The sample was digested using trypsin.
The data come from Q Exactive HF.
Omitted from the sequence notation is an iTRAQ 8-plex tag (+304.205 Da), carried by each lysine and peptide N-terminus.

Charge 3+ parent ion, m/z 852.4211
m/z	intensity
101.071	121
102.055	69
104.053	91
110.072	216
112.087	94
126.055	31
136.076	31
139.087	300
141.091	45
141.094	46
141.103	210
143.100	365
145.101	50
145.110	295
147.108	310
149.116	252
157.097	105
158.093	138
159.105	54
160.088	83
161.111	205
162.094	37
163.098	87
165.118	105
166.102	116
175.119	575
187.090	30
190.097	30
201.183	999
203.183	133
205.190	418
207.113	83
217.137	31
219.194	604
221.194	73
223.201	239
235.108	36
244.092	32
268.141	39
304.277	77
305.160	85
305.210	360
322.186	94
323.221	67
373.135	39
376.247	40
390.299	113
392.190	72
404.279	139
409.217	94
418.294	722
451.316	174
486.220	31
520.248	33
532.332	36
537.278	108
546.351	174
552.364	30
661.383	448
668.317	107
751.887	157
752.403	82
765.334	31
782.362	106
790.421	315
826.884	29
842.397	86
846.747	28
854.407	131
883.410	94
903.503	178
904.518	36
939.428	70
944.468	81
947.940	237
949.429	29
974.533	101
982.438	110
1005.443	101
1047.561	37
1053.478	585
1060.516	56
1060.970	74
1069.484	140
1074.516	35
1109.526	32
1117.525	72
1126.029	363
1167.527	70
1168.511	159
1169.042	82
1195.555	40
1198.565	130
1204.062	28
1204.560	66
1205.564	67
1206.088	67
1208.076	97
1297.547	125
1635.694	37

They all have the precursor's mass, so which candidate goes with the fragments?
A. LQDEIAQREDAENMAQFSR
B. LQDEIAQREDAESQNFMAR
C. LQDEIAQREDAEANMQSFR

C: LQDEIAQREDAEANMQSFR. Matched b and y ions per candidate: 19 for A, 17 for B and 24 for C.

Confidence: firm, 99%
Interpreted peaks: y1 at 175.12, y2 at 322.19, y3 at 409.22, y4 at 537.28, y5 at 668.32, y6 at 782.36, y8 at 982.44, y9 at 1053.48, y10 at 1168.51, y11 at 1297.55, y14^2 at 826.88, y15^2 at 883.41, y16^2 at 947.94, y17^2 at 1005.44, y18^2 at 1069.48, b1 at 418.29, b2 at 546.35, b3 at 661.38, b4 at 790.42, b5 at 903.50, b6 at 974.53, b10^2 at 751.89, b14^2 at 944.47, b17^2 at 1117.53, y1-17 at 158.09, y2-17 at 305.16, y3-17 at 392.19, y4-17 at 520.25, y6-17 at 765.33, y14-17 at 1635.69, y16-17^2 at 939.43, y18-17^2 at 1060.97, a1 at 390.30, parent-17^3 at 846.75, int(SF-28) at 207.11, int(SF) at 235.11, int(QD) at 244.09, int(QDE) at 373.14, int(QDEI) at 486.22, Imm-Q at 101.07, Imm-E at 102.06, Imm-M at 104.05, Imm-R-17 at 112.09, intact tag at 305.21